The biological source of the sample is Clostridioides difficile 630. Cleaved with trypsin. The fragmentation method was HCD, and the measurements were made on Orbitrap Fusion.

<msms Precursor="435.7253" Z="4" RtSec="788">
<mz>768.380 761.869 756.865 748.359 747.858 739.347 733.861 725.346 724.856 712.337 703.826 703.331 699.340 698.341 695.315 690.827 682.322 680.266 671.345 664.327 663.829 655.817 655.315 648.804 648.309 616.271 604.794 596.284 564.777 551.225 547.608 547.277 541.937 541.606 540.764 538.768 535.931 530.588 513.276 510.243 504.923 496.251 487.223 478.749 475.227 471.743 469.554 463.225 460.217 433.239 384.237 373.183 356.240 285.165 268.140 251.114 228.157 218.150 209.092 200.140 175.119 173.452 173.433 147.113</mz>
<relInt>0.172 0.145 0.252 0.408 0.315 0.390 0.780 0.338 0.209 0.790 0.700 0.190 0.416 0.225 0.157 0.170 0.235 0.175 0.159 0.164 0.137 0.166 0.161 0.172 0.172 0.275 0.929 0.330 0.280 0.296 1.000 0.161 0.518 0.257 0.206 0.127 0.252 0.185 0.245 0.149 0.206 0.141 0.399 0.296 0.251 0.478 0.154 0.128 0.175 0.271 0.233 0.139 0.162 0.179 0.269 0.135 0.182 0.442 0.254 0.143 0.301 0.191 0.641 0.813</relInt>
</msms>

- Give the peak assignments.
  147.113: y1 +K
218.150: y2 +A
433.239: y4 +TN
471.743: y8^2+
564.777: y10^2+ +GE
756.865: y13^2+ +RVE
504.923: y13^3+
547.608: y14^3+ +Q
384.237: b3 +VQR
761.869: b13^2+
463.225: y8-NH3^2+
748.359: y13-NH3^2+
200.140: a2
356.240: a3
510.243: TRHD internal
513.276: QRVE internal

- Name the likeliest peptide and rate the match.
  #1 VQRVEGETRHDTNAK | almost certain